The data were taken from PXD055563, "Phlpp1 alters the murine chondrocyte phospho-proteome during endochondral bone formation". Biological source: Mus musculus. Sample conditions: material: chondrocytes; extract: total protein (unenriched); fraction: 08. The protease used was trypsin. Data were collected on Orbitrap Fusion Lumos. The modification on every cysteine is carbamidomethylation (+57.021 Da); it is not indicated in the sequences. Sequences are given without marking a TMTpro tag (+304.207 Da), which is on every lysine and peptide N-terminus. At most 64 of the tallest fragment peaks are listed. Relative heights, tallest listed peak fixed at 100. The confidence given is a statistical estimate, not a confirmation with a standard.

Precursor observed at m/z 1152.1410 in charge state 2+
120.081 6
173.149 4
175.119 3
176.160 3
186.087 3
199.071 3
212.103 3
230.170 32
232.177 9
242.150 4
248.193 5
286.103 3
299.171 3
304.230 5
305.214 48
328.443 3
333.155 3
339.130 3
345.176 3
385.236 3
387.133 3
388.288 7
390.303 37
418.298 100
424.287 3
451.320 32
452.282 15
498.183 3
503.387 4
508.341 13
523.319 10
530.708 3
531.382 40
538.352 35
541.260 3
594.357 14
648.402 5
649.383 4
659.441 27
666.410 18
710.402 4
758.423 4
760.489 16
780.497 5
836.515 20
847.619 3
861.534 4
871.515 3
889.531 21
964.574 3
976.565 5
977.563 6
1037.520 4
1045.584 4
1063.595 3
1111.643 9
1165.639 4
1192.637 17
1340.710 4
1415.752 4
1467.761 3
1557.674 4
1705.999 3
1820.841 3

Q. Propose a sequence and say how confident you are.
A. LLQTESSEFQGLQSK - confident, 99%

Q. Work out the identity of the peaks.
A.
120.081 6 immonium F
173.149 4 ?
175.119 3 ?
176.160 3 ?
186.087 3 int QG
199.071 3 ?
212.103 3 ?
230.170 32 ?
232.177 9 ?
242.150 4 int LQ
248.193 5 ?
286.103 3 ?
299.171 3 int QGL
304.230 5 ?
305.214 48 whole tag
328.443 3 ?
333.155 3 int FQG
339.130 3 ?
345.176 3 ?
385.236 3 ?
387.133 3 ?
388.288 7 ?
390.303 37 a1
418.298 100 b1
424.287 3 ?
451.320 32 y1
452.282 15 ?
498.183 3 ?
503.387 4 a2
508.341 13 ?
523.319 10 ?
530.708 3 ?
531.382 40 b2
538.352 35 y2
541.260 3 ?
594.357 14 ?
648.402 5 y3-18
649.383 4 y3-17
659.441 27 b3
666.410 18 y3
710.402 4 ?
758.423 4 ?
760.489 16 b4
780.497 5 ?
836.515 20 y5
847.619 3 ?
861.534 4 a5
871.515 3 b5-18
889.531 21 b5
964.574 3 y6
976.565 5 b6
977.563 6 ?
1037.520 4 ?
1045.584 4 b7-18
1063.595 3 b7
1111.643 9 y7
1165.639 4 ?
1192.637 17 b8
1340.710 4 ?
1415.752 4 ?
1467.761 3 b10
1557.674 4 ?
1705.999 3 ?
1820.841 3 ?

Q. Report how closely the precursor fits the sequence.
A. The mass error is +0.4 ppm, as the calculated m/z is 1152.1406.

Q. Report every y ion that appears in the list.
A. y1, y2, y3, y5, y6 and y7.

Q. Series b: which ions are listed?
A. b1, b2, b3, b4, b5, b6, b7, b8 and b10.

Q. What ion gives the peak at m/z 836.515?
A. m/z 836.515 is assigned as y5, that is, the last 5 residues (GLQSK), charge 1+.